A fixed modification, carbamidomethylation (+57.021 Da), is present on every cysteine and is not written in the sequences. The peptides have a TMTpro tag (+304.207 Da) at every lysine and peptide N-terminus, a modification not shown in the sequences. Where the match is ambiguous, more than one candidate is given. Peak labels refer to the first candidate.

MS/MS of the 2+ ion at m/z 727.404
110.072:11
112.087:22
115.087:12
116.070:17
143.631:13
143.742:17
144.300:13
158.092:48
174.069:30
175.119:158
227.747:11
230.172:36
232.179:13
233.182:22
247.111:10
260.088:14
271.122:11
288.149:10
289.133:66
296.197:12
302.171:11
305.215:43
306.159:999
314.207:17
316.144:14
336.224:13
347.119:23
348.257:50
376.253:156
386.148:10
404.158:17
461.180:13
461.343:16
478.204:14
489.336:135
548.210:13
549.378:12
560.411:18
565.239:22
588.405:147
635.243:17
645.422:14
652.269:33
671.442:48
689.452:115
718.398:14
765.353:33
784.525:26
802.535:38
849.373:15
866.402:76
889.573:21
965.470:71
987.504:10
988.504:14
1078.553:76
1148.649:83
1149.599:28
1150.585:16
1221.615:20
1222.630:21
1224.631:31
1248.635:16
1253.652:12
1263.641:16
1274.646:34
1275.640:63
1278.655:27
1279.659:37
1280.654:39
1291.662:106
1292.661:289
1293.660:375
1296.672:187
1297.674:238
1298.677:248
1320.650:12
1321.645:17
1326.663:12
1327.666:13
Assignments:
112.087  imm R-17
158.092  y(1)-17
175.119  y(1)
260.088  int SGD
288.149  y(2)-18
289.133  y(2)-17
296.197  int LVT-18
302.171  int TLS
305.215  cleaved tag
306.159  y(2)
314.207  int LVT
347.119  int SSGD
348.257  a(1)
376.253  b(1)
404.158  y(3)-17
461.180  y(4)-17
461.343  a(2)
478.204  y(4)
489.336  b(2)
548.210  y(5)-17
560.411  a(3)
565.239  y(5)
588.405  b(3)
635.243  y(6)-17
652.269  y(6)
671.442  b(4)-18
689.452  b(4)
718.398  precursor-18^2+
765.353  y(7)
784.525  b(5)-18
802.535  b(5)
849.373  y(8)-17
866.402  y(8)
889.573  b(6)
965.470  y(9)
1078.553  y(10)
1148.649  b(9)
Putative IDs:
1. ALVTLSSGDMR (confidence 0.99)
Chemical formula: C55[13C]7H109N15[15N]2O20S | Matched intensity: 55% | Cleavages seen: 9 of 10 | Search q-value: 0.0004 | Order taken from the database: G8-D9

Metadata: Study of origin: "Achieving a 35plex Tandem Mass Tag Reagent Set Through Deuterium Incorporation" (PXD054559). Sample origin: Homo sapiens. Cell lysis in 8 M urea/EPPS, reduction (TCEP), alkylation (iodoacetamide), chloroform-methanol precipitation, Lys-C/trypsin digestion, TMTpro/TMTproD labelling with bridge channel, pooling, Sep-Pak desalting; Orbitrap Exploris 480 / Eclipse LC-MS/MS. Sample conditions: material: cells. The digestion used trypsin. The technique used to fragment the peptides was HCD.